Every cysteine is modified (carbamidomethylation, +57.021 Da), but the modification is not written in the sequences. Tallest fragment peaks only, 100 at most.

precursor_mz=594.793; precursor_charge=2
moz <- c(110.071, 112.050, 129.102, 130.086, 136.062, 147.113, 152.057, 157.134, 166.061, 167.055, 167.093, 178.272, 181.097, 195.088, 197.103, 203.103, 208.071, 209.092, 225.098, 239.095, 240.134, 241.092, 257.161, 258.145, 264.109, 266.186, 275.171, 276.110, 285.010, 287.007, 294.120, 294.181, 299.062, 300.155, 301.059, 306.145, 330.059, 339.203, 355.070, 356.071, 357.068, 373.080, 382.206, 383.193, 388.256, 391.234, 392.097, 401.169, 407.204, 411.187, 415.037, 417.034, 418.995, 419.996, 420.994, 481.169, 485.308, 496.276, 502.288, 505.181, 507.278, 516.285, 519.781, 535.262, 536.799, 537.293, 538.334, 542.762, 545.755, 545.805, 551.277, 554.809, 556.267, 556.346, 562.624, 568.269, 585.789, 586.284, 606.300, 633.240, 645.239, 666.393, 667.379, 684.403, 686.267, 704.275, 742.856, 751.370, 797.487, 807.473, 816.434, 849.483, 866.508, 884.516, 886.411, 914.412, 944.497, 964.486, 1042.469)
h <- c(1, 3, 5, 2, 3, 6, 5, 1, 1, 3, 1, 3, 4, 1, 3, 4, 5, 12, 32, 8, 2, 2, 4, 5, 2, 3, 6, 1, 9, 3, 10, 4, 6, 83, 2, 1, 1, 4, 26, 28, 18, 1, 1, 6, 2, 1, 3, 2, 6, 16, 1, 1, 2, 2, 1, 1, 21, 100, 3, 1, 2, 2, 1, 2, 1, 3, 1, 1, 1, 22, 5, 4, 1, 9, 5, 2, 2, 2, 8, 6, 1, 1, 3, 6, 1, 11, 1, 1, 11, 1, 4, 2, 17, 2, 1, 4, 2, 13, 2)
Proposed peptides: {"SHS[+79.9663]IQAPLQK": "99%"}
Calculated mass: 1187.5700 Da
Fragment assignments:
- imm H, 110.071
- y1-H2O, 129.102
- y1-NH3, 130.086
- y1, 147.113
- a2, 197.103
- b2, 225.098
- y2-H2O, 257.161
- y2-NH3, 258.145
- y2, 275.171
- b3-H3PO4, 294.120
- internal PLQ, 339.203
- y3, 388.256
- b3, 392.097
- b7(2+), 401.169
- b4-H3PO4, 407.204
- y4, 485.308
- y9-H3PO4(2+), 502.288
- b4, 505.181
- b5-H3PO4, 535.262
- y9-NH3(2+), 542.762
- precursor-H3PO4(2+), 545.805
- y9(2+), 551.277
- y5, 556.346
- precursor-H2O(2+), 585.789
- precursor-NH3(2+), 586.284
- b6-H3PO4, 606.300
- b5, 633.240
- y6-NH3, 667.379
- y6, 684.403
- b6-H2O, 686.267
- b6, 704.275
- y7, 797.487
- b8-H3PO4, 816.434
- y8-H3PO4, 866.508
- a8, 886.411
- b8, 914.412
- b9-H3PO4, 944.497
- y8, 964.486
- b9, 1042.469

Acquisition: Organisms in this study: Saccharomyces cerevisiae and Homo sapiens. Conditions of this sample: extract: phosphopeptides (Fe(III)-IMAC enrichment). What were the spectra measured on? Orbitrap Fusion Lumos.